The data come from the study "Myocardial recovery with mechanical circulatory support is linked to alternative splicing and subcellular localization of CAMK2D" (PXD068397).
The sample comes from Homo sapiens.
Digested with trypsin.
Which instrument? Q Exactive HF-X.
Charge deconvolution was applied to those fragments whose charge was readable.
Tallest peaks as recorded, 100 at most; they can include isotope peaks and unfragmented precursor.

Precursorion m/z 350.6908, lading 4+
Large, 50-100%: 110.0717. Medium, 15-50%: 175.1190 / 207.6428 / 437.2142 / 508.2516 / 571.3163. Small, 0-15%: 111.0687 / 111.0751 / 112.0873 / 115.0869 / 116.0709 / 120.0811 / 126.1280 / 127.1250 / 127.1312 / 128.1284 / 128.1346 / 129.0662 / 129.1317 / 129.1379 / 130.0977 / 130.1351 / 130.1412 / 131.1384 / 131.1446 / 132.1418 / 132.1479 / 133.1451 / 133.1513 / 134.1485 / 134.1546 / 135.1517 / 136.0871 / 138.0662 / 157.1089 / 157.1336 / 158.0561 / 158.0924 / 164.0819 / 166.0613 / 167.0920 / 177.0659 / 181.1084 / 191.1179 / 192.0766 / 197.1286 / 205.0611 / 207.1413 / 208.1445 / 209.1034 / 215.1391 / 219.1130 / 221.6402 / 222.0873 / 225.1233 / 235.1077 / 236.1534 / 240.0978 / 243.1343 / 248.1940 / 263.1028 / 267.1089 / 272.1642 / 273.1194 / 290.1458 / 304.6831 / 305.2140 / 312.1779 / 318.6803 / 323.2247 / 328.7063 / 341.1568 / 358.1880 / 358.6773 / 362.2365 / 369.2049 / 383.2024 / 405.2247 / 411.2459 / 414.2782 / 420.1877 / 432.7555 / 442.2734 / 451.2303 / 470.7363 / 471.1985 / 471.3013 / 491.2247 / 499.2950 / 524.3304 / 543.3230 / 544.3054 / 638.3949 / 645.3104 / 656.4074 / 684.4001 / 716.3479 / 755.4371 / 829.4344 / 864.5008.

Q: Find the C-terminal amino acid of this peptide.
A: R = arginine.

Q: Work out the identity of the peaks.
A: y1 +R = 175.1190, y2 +D = 290.1458, y3 +F = 437.2142, y3++ = 219.1130, y4 +A = 508.2516, y5 +H = 645.3104, y6 +A = 716.3479, y6++ = 358.6773, y7 +L = 829.4344, b1 +[+304.2071]-H = 442.2734, b1++ = 221.6402, b2 +E = 571.3163, b3 +L = 684.4001, b4 +A = 755.4371, y1-H2O = 157.1089, y1-NH3 = 158.0924, y2-NH3 = 273.1194, y3-NH3 = 420.1877, y4-NH3 = 491.2247, y8-H2O++ = 470.7363, a1 = 414.2782, a2 = 543.3230, a3 = 656.4074, int AH-CO = 181.1084, int AH = 209.1034, int EL-CO = 215.1391, int EL-H2O = 225.1233, int FD-CO = 235.1077, int EL = 243.1343, int FD = 263.1028, int ELAH = 451.2303, int HAFD = 471.1985, immonium H = 110.0717, immonium R-NH3 = 112.0873, immonium F = 120.0811, whole tag = 305.2140, reporter = 126.1280, reporter = 127.1250, reporter = 127.1312, reporter = 128.1284, reporter = 128.1346, reporter = 129.1317, reporter = 129.1379, reporter = 130.1351, reporter = 130.1412, reporter = 131.1384, reporter = 131.1446, reporter = 132.1418, reporter = 132.1479, reporter = 133.1451, reporter = 133.1513, reporter = 134.1485, reporter = 134.1546, reporter = 135.1517, immonium H isotope = 111.0751

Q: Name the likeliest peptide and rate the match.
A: [+304.2071]-HELAHAFDR
Certainty: very strong, 99%

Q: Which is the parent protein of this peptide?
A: E3 ubiquitin-protein ligase MIB2 (MIB2, Q96AX9), residues 124 to 132.

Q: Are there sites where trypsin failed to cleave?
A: No, none.

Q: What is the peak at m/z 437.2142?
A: The peak at m/z 437.2142 is y3: the last 3 residues (FDR), charge 1+.